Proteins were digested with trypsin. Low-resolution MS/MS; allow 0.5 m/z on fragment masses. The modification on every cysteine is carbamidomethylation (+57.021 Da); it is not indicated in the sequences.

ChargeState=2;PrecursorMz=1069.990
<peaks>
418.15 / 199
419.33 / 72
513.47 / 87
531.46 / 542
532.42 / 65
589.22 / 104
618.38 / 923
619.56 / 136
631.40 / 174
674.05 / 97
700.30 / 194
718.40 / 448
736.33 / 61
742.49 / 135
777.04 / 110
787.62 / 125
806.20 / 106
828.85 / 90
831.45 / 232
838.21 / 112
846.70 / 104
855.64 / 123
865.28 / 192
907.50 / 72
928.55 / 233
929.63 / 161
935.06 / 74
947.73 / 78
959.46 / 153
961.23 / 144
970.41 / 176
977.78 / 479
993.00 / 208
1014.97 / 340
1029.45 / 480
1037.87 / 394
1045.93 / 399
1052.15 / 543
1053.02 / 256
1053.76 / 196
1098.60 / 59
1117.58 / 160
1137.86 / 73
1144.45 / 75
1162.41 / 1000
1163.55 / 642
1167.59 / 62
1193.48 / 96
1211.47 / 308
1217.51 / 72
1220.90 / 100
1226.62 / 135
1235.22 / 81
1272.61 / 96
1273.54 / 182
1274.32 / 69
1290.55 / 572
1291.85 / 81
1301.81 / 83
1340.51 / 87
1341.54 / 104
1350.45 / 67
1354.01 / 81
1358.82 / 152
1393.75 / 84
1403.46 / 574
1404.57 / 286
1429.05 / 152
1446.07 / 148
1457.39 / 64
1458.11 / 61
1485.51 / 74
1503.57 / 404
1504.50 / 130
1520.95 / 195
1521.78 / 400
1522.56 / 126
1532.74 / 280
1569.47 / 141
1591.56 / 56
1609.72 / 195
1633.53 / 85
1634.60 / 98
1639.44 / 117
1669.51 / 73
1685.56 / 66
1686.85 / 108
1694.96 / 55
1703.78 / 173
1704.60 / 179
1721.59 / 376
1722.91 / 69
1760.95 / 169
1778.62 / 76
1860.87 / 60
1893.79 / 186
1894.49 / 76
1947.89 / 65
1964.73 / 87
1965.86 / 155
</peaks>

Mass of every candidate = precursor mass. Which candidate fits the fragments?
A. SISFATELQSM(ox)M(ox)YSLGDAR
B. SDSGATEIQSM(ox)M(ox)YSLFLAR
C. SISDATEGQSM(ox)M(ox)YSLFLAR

A, which is SISFATELQSM(ox)M(ox)YSLGDAR. Matched b and y ions stand at 20 for A, 8 for B and 8 for C.

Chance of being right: 99%
Peak identities: 418.15 is y4, 531.46 is y5, 618.38 is y6, 928.55 is y8, 1162.41 is y10, 1290.55 is y11, 1403.46 is y12, 1532.74 is y13, 1633.53 is y14, 736.33 is b7, 1211.47 is b11, 1358.82 is b12, 1521.78 is b13, 1721.59 is b15, 1778.62 is b16, 1893.79 is b17, 1964.73 is b18, 1144.45 is y10-H2O, 1272.61 is y11-H2O, 1273.54 is y11-NH3, 1686.85 is y15-H2O, 589.22 is b6-H2O, 718.40 is b7-H2O, 831.45 is b8-H2O, 959.46 is b9-H2O, 1193.48 is b11-H2O, 1340.51 is b12-H2O, 1341.54 is b12-NH3, 1503.57 is b13-H2O, 1591.56 is b14-NH3, 1703.78 is b15-H2O, 1760.95 is b16-H2O, 1947.89 is b18-NH3, 419.33 is y4 M+1, 532.42 is y5 M+1, 619.56 is y6 M+1, 929.63 is y8 M+1, 1163.55 is y10 M+1, 1404.57 is y12 M+1, 1504.50 is b13-H2O M+1, 1634.60 is y14 M+1